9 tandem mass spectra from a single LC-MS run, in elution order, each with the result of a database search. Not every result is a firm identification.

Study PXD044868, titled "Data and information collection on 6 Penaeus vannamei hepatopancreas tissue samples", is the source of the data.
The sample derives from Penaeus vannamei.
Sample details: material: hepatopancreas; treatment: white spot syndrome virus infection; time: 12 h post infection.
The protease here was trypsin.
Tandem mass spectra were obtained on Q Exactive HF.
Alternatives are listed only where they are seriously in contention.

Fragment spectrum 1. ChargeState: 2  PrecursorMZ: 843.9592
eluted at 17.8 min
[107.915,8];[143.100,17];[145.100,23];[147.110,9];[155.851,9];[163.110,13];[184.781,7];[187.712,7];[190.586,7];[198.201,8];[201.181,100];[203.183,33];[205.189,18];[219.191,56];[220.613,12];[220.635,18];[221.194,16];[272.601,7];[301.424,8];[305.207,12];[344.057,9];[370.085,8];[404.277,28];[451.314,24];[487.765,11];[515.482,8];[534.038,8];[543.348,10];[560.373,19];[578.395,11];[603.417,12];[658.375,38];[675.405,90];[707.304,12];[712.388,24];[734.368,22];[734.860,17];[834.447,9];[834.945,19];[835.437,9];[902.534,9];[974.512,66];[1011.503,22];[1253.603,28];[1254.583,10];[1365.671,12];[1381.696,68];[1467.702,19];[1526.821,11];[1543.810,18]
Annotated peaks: 305.207 (cleaved tag), 404.277 (b1), 451.314 (y1), 487.765 (b6²⁺), 543.348 (b2-NH3), 560.373 (b2), 658.375 (b3-NH3), 675.405 (b3), 712.388 (y3), 834.447 (parent-H2O²⁺), 834.945 (parent-NH3²⁺), 974.512 (b6), 1011.503 (y6)
Candidate sequences:
  (+304.21)-VRDPSDC(+57.02)TK(+304.21) isolated at M+1: 95%
Modified residues: an iTRAQ 8-plex tag on the N-terminus, carbamidomethylation on C7 and an iTRAQ 8-plex tag on K9
Share of listed intensity explained: 36%
Protein match: Peritrophin-44-like protein (C7M84_008579, A0A3R7MCS0)
Precursor neutral mass: 1685.904 Da (M+1 peak)
Order not fixed by the main ion series: P4-D6, C7-T8

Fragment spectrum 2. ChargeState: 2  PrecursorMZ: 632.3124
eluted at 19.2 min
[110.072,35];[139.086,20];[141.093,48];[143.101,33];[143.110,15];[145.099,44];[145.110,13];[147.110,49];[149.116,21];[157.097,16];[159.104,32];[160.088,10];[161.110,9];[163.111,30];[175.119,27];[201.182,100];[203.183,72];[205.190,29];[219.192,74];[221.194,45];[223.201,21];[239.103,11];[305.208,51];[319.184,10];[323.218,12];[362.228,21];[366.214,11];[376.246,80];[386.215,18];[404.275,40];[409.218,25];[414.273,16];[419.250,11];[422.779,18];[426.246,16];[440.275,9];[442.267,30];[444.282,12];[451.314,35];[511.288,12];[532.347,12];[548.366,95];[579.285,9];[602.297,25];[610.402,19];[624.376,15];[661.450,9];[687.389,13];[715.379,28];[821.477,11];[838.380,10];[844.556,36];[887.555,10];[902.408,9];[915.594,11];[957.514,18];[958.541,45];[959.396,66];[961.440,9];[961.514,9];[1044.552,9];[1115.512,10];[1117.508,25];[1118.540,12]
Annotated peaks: 175.119 (y1), 362.228 (b1), 409.218 (y4-NH3), 419.250 (b2), 426.246 (y4), 579.285 (b3), 838.380 (b5), 902.408 (y8)
Candidate sequences:
  (+304.21)-GGC(+57.02)VC(+57.02)PPGR: 60%
Precursor neutral mass: 1262.610 Da

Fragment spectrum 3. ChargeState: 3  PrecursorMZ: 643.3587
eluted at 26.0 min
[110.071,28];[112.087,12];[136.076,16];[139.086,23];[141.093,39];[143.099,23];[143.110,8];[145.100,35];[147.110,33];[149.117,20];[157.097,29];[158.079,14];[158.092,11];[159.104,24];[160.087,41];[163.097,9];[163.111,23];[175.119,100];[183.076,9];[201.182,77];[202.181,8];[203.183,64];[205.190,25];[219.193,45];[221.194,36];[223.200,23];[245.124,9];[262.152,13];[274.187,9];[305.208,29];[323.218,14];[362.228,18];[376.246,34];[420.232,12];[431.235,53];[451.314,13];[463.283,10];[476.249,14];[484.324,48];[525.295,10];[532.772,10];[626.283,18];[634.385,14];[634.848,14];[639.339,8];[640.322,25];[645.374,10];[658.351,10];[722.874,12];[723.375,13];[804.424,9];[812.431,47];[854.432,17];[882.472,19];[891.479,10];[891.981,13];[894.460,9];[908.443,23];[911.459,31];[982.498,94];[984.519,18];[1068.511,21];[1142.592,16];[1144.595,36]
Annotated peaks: 112.087 (immonium R-NH3), 136.076 (immonium Y), 158.092 (y1-NH3), 175.119 (y1), 274.187 (y2), 362.228 (b1), 484.324 (y4), 525.295 (b2), 640.322 (b3), 658.351 (b6²⁺), 722.874 (b7²⁺), 723.375 (b7²⁺ M+1)
Candidate sequences:
  (+304.21)-GYDENK(+304.21)EPIVR: 99%
Modified residues: an iTRAQ 8-plex tag on the N-terminus and an iTRAQ 8-plex tag on K6
Share of listed intensity explained: 18%
Precursor neutral mass: 1927.054 Da
Order not fixed by the main ion series: E4-K6, P8-I9

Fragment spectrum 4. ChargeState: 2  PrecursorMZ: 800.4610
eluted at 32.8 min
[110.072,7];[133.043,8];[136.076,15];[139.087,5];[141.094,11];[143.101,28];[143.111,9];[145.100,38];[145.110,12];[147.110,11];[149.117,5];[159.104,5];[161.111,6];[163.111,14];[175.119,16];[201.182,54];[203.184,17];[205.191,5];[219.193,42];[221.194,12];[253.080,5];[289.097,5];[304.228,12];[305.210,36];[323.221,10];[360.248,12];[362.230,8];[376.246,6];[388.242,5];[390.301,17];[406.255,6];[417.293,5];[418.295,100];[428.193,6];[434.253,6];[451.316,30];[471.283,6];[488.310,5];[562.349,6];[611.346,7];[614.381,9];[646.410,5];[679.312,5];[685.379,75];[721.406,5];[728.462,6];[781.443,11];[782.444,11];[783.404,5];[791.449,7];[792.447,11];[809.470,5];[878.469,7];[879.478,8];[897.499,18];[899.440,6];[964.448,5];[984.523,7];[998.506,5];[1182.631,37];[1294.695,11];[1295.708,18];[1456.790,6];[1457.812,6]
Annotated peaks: 136.076 (immonium Y), 305.210 (cleaved tag), 390.301 (a1), 418.295 (b1), 451.316 (y1), 614.381 (y2), 782.444 (y4-H2O), 783.404 (y4-NH3), 791.449 (parent-H2O²⁺), 879.478 (y5-H2O), 897.499 (y5), 984.523 (y6), 1182.631 (y8)
Candidate sequences:
  (+304.21)-LPTSPGEYK(+304.21): 99%
Modified residues: an iTRAQ 8-plex tag on the N-terminus and an iTRAQ 8-plex tag on K9
Share of listed intensity explained: 33%
Protein match: Putative filamin-A isoform X4 (C7M84_021889, A0A3R7Q393)
Precursor neutral mass: 1598.907 Da
Order not fixed by the main ion series: P2-T3, P5-E7

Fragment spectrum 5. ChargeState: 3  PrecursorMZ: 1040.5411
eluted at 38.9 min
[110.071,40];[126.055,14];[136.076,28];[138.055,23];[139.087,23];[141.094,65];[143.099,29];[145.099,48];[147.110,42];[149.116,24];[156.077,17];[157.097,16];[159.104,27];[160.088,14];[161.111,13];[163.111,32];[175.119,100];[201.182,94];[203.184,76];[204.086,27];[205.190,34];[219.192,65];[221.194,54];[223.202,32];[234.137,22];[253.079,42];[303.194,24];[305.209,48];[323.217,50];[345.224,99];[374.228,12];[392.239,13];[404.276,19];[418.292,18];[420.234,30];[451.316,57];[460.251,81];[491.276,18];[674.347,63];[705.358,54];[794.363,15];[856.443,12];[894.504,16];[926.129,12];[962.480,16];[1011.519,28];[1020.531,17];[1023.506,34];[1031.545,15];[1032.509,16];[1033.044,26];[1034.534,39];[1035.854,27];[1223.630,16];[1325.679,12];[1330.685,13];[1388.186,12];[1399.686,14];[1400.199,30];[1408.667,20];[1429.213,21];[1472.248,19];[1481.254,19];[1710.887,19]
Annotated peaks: 136.076 (immonium Y), 175.119 (y1), 345.224 (y3), 460.251 (y4), 674.347 (y6), 705.358 (b10²⁺), 1023.506 (b7-H2O), 1034.534 (parent-H2O³⁺), 1223.630 (b16²⁺), 1330.685 (b18²⁺), 1388.186 (b19²⁺), 1429.213 (b20-NH3²⁺), 1710.887 (y12)
Candidate sequences:
  (+304.21)-YGGQFP(+15.99)ARPDNVK(+304.21)FEDVDDVAR: 20%
  (+304.21)-YGGQFPARP(+15.99)DNVK(+304.21)FEDVDDVAR: 20%
Localization is not certain.
Precursor neutral mass: 3118.601 Da

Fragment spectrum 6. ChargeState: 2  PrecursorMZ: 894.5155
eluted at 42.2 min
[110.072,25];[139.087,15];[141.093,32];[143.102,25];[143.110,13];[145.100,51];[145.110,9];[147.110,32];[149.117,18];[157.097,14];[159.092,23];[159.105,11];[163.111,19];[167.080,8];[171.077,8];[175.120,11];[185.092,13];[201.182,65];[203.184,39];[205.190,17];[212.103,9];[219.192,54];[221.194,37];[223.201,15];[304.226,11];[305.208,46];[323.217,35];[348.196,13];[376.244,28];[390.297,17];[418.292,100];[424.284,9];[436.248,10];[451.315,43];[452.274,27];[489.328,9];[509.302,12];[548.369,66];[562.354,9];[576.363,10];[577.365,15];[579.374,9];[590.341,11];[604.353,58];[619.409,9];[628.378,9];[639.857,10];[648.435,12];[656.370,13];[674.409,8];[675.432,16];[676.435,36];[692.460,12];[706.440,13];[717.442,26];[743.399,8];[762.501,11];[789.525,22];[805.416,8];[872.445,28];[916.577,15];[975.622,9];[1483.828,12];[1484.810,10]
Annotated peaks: 424.284 (a1), 451.315 (y1), 509.302 (b2), 548.369 (y2), 619.409 (y3), 628.378 (a3), 656.370 (b3), 706.440 (y4), 743.399 (b4), 872.445 (b5), 916.577 (y6)
Candidate sequences:
  (+304.21)-FGFSEPISAPK(+304.21): 99%
Modified residues: an iTRAQ 8-plex tag on the N-terminus and an iTRAQ 8-plex tag on K11
Share of listed intensity explained: 16%
Protein match: E1 ubiquitin-activating enzyme (C7M84_022108, A0A423U7J2)
Precursor neutral mass: 1787.016 Da
Order not fixed by the main ion series: F1-G2, P6-I7

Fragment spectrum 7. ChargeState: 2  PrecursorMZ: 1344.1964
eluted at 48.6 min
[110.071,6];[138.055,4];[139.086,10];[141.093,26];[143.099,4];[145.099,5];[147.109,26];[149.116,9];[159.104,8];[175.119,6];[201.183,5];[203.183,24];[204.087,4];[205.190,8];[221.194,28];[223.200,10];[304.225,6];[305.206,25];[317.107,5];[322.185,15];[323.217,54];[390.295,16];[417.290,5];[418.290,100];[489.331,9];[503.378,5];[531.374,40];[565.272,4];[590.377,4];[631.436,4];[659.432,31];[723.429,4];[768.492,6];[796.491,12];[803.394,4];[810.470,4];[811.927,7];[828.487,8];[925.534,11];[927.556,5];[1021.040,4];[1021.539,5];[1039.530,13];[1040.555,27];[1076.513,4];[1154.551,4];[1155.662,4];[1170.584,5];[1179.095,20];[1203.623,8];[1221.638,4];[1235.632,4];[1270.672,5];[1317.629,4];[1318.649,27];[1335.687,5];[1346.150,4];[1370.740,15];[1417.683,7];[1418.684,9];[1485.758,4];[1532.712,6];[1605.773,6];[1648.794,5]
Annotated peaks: 110.071 (immonium H), 175.119 (y1), 322.185 (y2), 390.295 (a1), 418.290 (b1), 489.331 (b2), 565.272 (y4), 590.377 (b3), 810.470 (b5-H2O), 828.487 (b5), 927.556 (b6), 1076.513 (y8), 1155.662 (b8), 1335.687 (parent-NH3²⁺), 1417.683 (y11), 1418.684 (y11 M+1), 1532.712 (y12)
Candidate sequences:
  (+304.21)-IATTHVIDN(+0.98)NLNPVWEENFR: 90%
Modified residues: an iTRAQ 8-plex tag on the N-terminus and deamidation on N9
Share of listed intensity explained: 28%
Protein match: phospholipase D (C7M84_008512, A0A3R7PIK3)
Precursor neutral mass: 2686.378 Da
Order not fixed by the main ion series: T4-H5, I7-D8, N10-N12, P13-E16, E17-N18

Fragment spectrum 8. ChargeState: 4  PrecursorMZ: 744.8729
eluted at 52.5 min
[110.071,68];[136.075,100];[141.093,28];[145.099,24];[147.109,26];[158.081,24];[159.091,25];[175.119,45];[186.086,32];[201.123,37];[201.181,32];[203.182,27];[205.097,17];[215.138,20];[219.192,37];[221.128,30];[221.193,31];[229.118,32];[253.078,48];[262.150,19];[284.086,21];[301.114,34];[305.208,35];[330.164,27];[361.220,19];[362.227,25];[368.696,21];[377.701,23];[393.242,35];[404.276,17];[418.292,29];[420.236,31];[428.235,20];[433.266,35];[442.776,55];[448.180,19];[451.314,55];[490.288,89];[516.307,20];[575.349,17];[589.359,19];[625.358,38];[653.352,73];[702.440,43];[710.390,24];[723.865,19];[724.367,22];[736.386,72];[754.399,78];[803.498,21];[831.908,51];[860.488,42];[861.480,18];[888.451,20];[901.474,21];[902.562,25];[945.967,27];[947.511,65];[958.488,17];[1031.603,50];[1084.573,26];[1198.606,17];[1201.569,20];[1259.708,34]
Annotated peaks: 110.071 (immonium H), 136.075 (immonium Y), 175.119 (y1), 186.086 (internal-GQ), 201.123 (internal-IS), 205.097 (internal-FG), 215.138 (internal-LT), 229.118 (internal-DI), 262.150 (y2), 301.114 (internal-GQD), 330.164 (internal-ISE), 361.220 (y3), 362.227 (b1), 433.266 (b2), 448.180 (internal-FGQD), 490.288 (b3), 575.349 (y5), 625.358 (a4), 653.352 (b4), 723.865 (y13²⁺), 724.367 (y13²⁺ M+1), 736.386 (b5-H2O), 754.399 (b5), 831.908 (y15²⁺), 860.488 (y8), 888.451 (y16²⁺), 901.474 (b6), 945.967 (y17²⁺), 947.511 (y9), 958.488 (b7), 1084.573 (y10), 1198.606 (y11), 1201.569 (b9)
Candidate sequences:
  (+304.21)-GAGYTFGQDISETFNHSN(+0.98)GLTLVSR: 85%
Modified residues: an iTRAQ 8-plex tag on the N-terminus and deamidation on N18
Share of listed intensity explained: 57%
Protein match: Serine/threonine-protein phosphatase (C7M84_008965, A0A423T888)
Precursor neutral mass: 2975.462 Da
Order not fixed by the main ion series: S11-E12, T13-F14, N18-L20, T21-L22

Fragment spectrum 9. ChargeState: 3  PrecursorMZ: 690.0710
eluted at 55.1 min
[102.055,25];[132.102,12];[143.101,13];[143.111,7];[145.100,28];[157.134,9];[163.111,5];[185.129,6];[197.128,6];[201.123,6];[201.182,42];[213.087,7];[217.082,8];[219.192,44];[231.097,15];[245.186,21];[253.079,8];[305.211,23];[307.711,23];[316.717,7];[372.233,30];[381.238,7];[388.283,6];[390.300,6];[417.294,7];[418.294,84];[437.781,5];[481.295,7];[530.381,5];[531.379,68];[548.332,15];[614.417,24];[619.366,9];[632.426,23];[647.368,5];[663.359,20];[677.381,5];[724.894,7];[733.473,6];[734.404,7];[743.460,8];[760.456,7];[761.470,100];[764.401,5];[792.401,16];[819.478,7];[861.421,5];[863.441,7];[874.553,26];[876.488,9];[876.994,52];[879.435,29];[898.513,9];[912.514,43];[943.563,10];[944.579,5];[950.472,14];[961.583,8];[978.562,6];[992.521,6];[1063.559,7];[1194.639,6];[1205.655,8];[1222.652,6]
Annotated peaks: 102.055 (immonium E), 132.102 (y1), 157.134 (internal-AI-CO), 185.129 (internal-AI), 201.123 (internal-LS), 213.087 (internal-TE-H2O), 217.082 (internal-SE), 231.097 (internal-TE), 245.186 (y2), 305.211 (cleaved tag), 390.300 (a1), 418.294 (b1), 531.379 (b2), 548.332 (internal-DK(+304.21)), 614.417 (b3-H2O), 619.366 (internal-K(+304.21)DA), 632.426 (b3), 663.359 (internal-DK(+304.21)D), 733.473 (a4), 743.460 (b4-H2O), 761.470 (b4), 792.401 (internal-EDK(+304.21)D), 819.478 (b9²⁺), 874.553 (b5), 876.994 (b10²⁺), 912.514 (b11²⁺), 961.583 (b6), 1194.639 (y8), 1205.655 (b8)
Candidate sequences:
  (+304.21)-LITELSEDK(+304.21)DAIL: 99%
Modified residues: an iTRAQ 8-plex tag on the N-terminus and an iTRAQ 8-plex tag on K9
Share of listed intensity explained: 62%
Precursor neutral mass: 2067.191 Da
Order not fixed by the main ion series: E7-D8